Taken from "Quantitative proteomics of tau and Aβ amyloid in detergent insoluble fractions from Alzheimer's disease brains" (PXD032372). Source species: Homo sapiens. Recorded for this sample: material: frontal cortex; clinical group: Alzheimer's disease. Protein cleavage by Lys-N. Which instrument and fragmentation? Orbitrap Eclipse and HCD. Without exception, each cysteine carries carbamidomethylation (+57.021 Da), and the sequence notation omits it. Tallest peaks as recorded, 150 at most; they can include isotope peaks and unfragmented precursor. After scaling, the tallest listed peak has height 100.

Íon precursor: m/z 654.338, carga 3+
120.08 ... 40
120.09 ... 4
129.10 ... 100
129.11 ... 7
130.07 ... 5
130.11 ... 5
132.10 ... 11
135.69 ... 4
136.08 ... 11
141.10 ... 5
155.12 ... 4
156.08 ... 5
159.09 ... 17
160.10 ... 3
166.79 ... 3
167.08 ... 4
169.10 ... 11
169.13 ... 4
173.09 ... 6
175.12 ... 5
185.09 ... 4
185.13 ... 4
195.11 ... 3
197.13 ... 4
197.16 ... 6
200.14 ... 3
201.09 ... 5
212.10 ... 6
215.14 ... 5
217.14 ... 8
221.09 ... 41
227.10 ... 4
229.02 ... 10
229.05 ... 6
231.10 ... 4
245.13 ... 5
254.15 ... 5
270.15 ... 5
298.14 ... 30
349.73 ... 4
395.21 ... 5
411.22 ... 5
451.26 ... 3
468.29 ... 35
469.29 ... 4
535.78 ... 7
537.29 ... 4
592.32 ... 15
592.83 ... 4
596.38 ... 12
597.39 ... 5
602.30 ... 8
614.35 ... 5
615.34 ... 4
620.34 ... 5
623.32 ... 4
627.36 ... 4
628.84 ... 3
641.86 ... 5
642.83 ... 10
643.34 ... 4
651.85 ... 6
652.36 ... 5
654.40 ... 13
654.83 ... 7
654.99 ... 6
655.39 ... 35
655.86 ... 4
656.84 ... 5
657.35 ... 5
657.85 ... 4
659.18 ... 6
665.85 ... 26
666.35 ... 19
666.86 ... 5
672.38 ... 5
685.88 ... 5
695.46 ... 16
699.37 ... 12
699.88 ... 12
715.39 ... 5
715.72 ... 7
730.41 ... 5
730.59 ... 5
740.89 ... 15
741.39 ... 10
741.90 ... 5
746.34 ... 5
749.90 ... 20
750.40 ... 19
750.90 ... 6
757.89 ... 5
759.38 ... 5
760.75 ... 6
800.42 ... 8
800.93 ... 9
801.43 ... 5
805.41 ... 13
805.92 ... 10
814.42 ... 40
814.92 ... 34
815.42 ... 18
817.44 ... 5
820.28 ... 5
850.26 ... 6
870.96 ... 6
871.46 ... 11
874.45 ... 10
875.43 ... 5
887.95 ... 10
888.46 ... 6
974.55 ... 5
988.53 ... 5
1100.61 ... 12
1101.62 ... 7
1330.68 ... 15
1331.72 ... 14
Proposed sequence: KTAWDGSKLITEPAEIMA
How sure: 0.99
Other contenders: n/a
PTMs: none | Calculated monoisotopic mass: 1959.9976 Da | Matched intensity: 39% | Cleavages seen: 9 of 17 | Protein match: Adenylyl cyclase-associated protein 2 (CAP2, P40123) | Measured neutral mass: 1959.992 Da
Marked peaks: y2 at 221.09; b15++ at 814.42; b15++ isotope at 814.92; int. EPA at 298.14; b12++ at 665.85; b14++ at 749.90; b12++ isotope at 666.35; b14++ isotope at 750.40; b15++ 2nd isotope at 815.42; W immonium at 159.09; b11-H2O++ at 592.32; b12 at 1330.68; b14-H2O++ at 740.89; b15-H2O++ at 805.41; b10 at 1100.61; b16++ isotope at 871.46; b14-H2O++ isotope at 741.39; b15-H2O++ isotope at 805.92; b8 at 874.45; b5 at 602.30; b10 isotope at 1101.62; b16++ at 870.96; b14++ 2nd isotope at 750.90; y12++ at 651.85; b12-H2O++ at 656.84; int. PAEI at 411.22; y12++ isotope at 652.36; b7 at 746.34; b14-H2O++ 2nd isotope at 741.90; b11-H2O++ isotope at 592.83; W immonium isotope at 160.10